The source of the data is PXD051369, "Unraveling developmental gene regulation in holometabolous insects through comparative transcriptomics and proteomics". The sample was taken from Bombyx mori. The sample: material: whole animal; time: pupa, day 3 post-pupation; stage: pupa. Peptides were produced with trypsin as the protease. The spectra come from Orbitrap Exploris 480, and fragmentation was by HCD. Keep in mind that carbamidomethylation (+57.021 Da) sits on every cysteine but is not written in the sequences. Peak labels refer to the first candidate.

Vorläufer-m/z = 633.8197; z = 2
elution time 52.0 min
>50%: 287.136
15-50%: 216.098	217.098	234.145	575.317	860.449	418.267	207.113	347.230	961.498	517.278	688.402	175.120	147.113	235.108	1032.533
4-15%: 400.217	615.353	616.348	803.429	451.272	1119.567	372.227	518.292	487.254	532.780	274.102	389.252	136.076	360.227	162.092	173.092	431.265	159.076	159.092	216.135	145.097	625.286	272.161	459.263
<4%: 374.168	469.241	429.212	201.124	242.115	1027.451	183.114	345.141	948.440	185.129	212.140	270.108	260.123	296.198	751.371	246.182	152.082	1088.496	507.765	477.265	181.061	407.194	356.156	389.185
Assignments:
  147.113 y1
  246.182 y2
  360.227 y3
  431.265 y4
  518.292 y5
  575.317 y6
  688.402 y7
  803.429 y8
  860.449 y9
  961.498 y10
  1032.533 y11
  1119.567 y12
  235.108 b2
  407.194 b4
  507.765 y11-H2O++
  217.098 b2-H2O
  389.185 b4-H2O
  207.113 a2
  216.098 int. GSA
  242.115 int. SAT-H2O
  260.123 int. SAT
  274.102 int. TGD
  345.141 int. ATGD
Best candidate: FSATGDIGSANVK [almost certain]
Mods: none; Elemental formula: C54H87N15O20; Calculated monoisotopic mass: 1265.6252 Da; Precursor error: -0.3 ppm; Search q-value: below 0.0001; Protein: Proliferating cell nuclear antigen (PCNA, O01377); Location: 169-181; Taxon: Bombyx mori; Neutral mass: 1265.625 Da